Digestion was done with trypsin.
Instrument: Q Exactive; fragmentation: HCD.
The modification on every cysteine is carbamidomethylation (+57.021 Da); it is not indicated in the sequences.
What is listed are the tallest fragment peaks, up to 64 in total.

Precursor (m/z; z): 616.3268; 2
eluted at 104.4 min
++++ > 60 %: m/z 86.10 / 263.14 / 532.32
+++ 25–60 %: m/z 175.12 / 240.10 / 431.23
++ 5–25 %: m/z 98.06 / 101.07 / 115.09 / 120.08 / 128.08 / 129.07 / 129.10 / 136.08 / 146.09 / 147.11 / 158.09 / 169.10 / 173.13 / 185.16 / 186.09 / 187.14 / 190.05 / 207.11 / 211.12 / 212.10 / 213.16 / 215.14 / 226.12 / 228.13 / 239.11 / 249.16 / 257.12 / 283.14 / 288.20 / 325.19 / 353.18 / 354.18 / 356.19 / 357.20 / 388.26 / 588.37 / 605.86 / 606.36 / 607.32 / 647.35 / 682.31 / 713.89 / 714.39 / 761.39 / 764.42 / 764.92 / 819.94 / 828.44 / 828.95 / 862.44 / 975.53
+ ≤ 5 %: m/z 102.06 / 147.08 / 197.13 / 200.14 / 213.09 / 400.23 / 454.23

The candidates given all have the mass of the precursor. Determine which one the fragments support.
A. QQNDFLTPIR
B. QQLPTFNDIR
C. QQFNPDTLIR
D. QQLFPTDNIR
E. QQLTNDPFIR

QQLTNDPFIR, choice E. Matched b and y ion counts: 4 for A, 5 for B, 5 for C, 5 for D and 8 for E.

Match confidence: very strong
Fragment annotation:
immonium L/I: 86.10
a1: 101.07
immonium F: 120.08
y1-NH3: 158.09
y1: 175.12
internal LT-CO: 187.14
internal LT-H2O: 197.13
internal DP: 213.09
internal LT: 215.14
b2-H2O: 239.11
b2-NH3: 240.10
b2: 257.12
y2: 288.20
b3-NH3: 353.18
b4-NH3: 454.23
y4: 532.32
precursor-H2O^2: 607.32
y5: 647.35
b6-H2O: 682.31
y6: 761.39
y7: 862.44
y8: 975.53